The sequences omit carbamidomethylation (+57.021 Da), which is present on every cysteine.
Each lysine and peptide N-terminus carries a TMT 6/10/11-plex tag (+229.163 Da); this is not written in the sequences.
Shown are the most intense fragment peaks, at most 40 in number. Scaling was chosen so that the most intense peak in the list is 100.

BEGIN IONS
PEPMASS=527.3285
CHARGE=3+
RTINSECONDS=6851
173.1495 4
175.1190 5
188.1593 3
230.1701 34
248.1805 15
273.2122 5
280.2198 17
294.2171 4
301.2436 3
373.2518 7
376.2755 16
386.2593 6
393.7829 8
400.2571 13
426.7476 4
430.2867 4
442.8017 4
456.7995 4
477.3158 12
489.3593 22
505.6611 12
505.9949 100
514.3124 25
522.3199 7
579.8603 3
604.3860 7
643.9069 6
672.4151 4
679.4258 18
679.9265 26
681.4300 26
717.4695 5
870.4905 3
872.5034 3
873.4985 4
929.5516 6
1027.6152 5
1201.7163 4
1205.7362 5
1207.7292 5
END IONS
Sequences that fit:
- KM[Oxidation]EIDLK, probability 90%
Formula: C62[13C]12H129N12[15N]3O19S
Calculated mass: 1578.9624 Da
Mass error: +0.8 ppm
Share of listed intensity explained: 43%
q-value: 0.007
Protein's organism: Homo sapiens
Precursor neutral mass: 1578.964 Da
Residues the ladder does not order: M2-E3
Ions assigned:
* 376.28 = y1
* 489.36 = y2
* 604.39 = y3
* 717.47 = y4
* 294.22 = b1²⁺
* 929.55 = y6-CH4SO
* 1027.62 = b5-CH4SO
* 505.99 = prec-CH4SO³⁺
* 230.17 = cleaved tag

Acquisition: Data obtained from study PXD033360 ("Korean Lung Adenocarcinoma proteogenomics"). Species of origin: Homo sapiens. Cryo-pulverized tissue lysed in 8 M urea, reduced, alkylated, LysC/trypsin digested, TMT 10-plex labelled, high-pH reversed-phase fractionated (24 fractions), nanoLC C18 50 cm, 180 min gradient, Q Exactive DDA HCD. Proteins were subjected to digestion with trypsin. For these measurements the instrument was Q Exactive and fragmentation was done by HCD.